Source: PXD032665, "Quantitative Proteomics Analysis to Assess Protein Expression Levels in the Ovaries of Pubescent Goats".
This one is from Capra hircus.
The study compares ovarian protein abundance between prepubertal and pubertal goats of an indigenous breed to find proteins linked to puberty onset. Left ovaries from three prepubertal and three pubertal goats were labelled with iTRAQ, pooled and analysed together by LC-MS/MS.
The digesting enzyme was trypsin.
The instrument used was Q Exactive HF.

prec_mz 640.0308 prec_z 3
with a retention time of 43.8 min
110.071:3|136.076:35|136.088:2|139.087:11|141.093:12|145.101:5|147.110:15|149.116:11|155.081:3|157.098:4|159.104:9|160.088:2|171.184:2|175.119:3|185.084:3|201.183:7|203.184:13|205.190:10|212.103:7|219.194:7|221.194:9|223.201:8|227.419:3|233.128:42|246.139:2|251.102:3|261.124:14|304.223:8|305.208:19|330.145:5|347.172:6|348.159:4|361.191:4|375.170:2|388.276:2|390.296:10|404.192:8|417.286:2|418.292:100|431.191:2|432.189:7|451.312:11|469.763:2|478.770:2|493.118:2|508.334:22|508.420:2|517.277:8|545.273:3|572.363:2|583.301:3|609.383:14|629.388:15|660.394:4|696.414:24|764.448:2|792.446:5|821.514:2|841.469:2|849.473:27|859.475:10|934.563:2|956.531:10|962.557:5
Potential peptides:
1. (itraq8)-LPGGYGLPYSTGK(itraq8) 0.99
Chemical formula: C75[13C]14H140N20[15N]2O24 | Theoretical neutral mass: 1917.0821 Da | Share of listed intensity explained: 64% | Backbone bonds with an ion: 11 of 12 | Measured neutral mass: 1917.071 Da | Order not shown by the fragments: P2-G3
Peak labels: 136.076 -> imm Y, 155.081 -> internal-PG, 212.103 -> internal-PGG, 233.128 -> internal-PY-CO, 251.102 -> internal-YS, 261.124 -> internal-PY, 305.208 -> whole tag, 390.296 -> a1, 418.292 -> b1, 451.312 -> y1, 469.763 -> y6-H2O++, 478.770 -> y6++, 508.334 -> y2, 572.363 -> b3, 609.383 -> y3, 629.388 -> b4, 696.414 -> y4, 792.446 -> b5, 841.469 -> y5-H2O, 849.473 -> b6, 859.475 -> y5, 934.563 -> a7, 956.531 -> y6, 962.557 -> b7